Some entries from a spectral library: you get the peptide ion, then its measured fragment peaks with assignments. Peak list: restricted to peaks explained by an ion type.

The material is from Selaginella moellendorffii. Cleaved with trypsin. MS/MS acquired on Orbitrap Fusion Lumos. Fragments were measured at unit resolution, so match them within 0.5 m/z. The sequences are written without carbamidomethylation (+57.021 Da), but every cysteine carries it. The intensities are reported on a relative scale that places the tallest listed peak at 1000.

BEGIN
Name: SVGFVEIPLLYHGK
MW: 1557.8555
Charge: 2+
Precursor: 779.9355
m/z,abundance,Annotation
472.36,47,b5-18
490.38,60,b5
504.41,88,y4
601.53,113,b6-18
619.51,66,b6
686.95,342,y12^2+
732.59,144,b7
827.67,1000,y7
828.66,295,y7 isotope
940.80,278,y8
941.80,135,y8 isotope
1051.83,48,y9-18
1055.89,73,b10
1069.83,640,y9
1070.77,221,y9 isotope
1168.91,299,y10
1169.95,146,y10 isotope
END
Confidence: almost certain

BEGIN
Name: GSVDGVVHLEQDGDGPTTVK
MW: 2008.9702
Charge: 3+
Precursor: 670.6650
m/z,abundance,Annotation
497.55,176,b10^2+ or b6-18
509.62,141,y10^2+
545.52,167,y5
561.44,129,b11^2+
602.59,187,y6
619.04,222,b12^2+
705.16,276,b14^2+
733.52,153,b15^2+ or b8-18
748.70,452,y14^2+
774.55,90,y8
826.83,429,y16^2+
832.72,158,b17^2+
884.33,1000,y17^2+
889.66,179,y9
890.80,116,y9 isotope
933.87,381,y18^2+
993.63,136,b10
END
Confidence: almost certain